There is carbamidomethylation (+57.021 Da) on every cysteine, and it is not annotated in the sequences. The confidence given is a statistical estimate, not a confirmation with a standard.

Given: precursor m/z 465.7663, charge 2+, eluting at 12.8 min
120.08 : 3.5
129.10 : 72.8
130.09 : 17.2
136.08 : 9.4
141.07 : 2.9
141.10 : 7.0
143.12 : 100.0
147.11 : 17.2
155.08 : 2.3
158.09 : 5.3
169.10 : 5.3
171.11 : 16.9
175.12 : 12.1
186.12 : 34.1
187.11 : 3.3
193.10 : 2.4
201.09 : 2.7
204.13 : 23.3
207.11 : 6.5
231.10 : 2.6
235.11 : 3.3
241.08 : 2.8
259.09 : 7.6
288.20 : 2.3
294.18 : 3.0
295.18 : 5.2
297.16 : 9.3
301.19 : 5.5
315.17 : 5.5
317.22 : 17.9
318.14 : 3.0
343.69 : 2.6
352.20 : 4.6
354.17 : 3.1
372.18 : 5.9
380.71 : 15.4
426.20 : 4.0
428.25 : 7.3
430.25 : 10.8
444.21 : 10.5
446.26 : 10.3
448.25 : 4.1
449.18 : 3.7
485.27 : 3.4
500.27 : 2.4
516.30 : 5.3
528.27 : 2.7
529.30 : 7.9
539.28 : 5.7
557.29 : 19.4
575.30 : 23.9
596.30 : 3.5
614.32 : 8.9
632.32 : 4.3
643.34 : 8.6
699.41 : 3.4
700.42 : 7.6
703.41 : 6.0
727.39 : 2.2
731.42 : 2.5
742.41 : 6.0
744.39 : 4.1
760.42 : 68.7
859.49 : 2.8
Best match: AVGKEELGK (confident)
PTMs: none
Calculated monoisotopic mass: 929.5182 Da
Intensity explained: 79%
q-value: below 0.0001
Protein: Hypoxia up-regulated protein 1 (Hyou1, Q9JKR6)
Position in protein: 399-407
Organism: Mus musculus
Peak annotations:
129.10 y1-H2O
130.09 y1-NH3
143.12 a2
147.11 y1
171.11 b2
186.12 y2-H2O
187.11 y2-NH3
204.13 y2
231.10 int EE-CO
241.08 int EE-H2O
259.09 int EE
297.16 int GKE-H2O
315.17 int GKE
317.22 y3
343.69 y6-NH3^2
352.20 y6^2
354.17 int EEL-H2O
372.18 int EEL
380.71 y7^2
428.25 y4-H2O
430.25 y8^2
444.21 int GKEE
446.26 y4
485.27 b5
500.27 int KEEL
557.29 y5-H2O
575.30 y5
596.30 b6-H2O
614.32 b6
703.41 y6
742.41 y7-H2O
760.42 y7
859.49 y8

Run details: This sample is of Mus musculus origin. The sample: material: prostate; treatment: untreated; time: 8 weeks. Proteins were proteolysed with trypsin. The spectra come from Q Exactive, and fragmentation was by HCD.